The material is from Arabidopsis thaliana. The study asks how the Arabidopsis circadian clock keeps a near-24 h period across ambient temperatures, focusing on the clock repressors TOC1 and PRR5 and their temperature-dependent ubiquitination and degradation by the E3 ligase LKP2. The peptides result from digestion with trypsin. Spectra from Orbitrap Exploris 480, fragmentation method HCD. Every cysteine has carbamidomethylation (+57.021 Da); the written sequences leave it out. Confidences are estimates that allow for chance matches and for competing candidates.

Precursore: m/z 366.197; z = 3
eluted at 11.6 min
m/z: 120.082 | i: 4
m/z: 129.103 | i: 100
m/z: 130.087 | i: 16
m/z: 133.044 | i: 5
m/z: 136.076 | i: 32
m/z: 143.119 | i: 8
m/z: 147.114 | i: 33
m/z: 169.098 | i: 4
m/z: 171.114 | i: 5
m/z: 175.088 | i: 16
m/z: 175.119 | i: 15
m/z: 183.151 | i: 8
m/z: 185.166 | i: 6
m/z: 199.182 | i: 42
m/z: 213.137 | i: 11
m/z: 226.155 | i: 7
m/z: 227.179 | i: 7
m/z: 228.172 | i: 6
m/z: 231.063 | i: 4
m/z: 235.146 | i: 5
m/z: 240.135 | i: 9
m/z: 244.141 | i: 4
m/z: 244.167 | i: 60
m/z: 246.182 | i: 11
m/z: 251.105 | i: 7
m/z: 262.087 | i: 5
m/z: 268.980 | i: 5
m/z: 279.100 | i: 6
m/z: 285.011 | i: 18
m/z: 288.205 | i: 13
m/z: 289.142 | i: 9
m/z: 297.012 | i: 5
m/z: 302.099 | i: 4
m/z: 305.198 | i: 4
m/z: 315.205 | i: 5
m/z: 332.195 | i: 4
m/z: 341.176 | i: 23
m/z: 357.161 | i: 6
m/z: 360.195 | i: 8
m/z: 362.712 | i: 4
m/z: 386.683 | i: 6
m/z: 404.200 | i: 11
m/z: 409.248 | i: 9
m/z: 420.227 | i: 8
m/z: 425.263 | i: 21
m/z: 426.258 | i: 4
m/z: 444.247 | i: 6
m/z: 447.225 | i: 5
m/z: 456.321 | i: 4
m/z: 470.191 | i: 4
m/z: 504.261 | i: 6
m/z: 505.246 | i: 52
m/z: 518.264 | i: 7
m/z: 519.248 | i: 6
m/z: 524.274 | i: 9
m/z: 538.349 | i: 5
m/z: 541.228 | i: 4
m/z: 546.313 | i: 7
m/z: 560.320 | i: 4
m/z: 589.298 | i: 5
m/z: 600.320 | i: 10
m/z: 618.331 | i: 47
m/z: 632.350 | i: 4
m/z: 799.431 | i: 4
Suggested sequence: EKDDALHLR, probability 0.90
Chemical formula: C46H77N15O16
Theoretical neutral mass: 1095.5673 Da
Matched intensity: 13%
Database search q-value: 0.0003
Precursor neutral mass: 1095.569 Da
Fragment assignments:
175.119 → y(1) +R
288.205 → y(2) +L
425.263 → y(3) +H
213.137 → y(3)(2+)
538.349 → y(4) +L
305.198 → y(5)(2+) +A
362.712 → y(6)(2+) +D
420.227 → y(7)(2+) +D
240.135 → b(2)-H2O
470.191 → b(4)-H2O
541.228 → b(5)-H2O
360.195 → precursor-H2O(3+)